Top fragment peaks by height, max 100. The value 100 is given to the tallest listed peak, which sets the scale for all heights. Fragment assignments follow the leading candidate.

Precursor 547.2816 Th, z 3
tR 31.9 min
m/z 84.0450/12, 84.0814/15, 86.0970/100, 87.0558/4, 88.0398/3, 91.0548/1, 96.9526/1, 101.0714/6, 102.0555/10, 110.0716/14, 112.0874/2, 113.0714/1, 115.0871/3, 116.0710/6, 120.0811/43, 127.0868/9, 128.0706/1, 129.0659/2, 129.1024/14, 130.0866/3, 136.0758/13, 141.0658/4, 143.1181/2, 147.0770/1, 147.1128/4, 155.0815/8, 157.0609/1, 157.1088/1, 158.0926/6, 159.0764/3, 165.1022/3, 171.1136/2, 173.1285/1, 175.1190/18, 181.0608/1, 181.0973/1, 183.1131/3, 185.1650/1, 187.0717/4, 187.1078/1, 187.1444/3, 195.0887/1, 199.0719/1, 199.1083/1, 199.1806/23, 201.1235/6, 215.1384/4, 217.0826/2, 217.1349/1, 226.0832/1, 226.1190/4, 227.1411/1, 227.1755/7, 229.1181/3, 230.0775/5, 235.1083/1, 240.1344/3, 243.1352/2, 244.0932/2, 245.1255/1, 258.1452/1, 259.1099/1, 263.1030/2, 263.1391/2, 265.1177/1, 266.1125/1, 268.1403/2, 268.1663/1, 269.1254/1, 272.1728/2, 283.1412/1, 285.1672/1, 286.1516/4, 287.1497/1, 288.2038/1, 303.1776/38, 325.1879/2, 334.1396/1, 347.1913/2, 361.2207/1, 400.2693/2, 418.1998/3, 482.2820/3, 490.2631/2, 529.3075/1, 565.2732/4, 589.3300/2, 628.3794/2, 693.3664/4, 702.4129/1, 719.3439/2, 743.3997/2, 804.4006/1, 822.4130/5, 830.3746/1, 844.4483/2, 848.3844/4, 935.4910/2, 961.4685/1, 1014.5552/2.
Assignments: 84.05 immonium E-H2O; 84.08 immonium K-NH3; 86.10 immonium L/I; 87.06 immonium N; 88.04 immonium D; 102.06 immonium E; 112.09 immonium R-NH3; 157.11 y1-H2O; 158.09 y1-NH3; 159.08 a2; 175.12 y1; 187.07 b2; 268.17 internal LPG; 272.17 y2; 400.27 y3; 529.31 y4; 628.38 y5; 743.40 y6; 844.45 y7; 1014.56 y9
Proposed peptide: GENDLPGLTDVEKPR
Match probability: 98%
Formula: C69H114N20O26
Share of listed intensity explained: 37%
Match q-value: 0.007
Precursor neutral mass: 1638.823 Da

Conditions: Protease used: trypsin. Note that fragmentation was by HCD.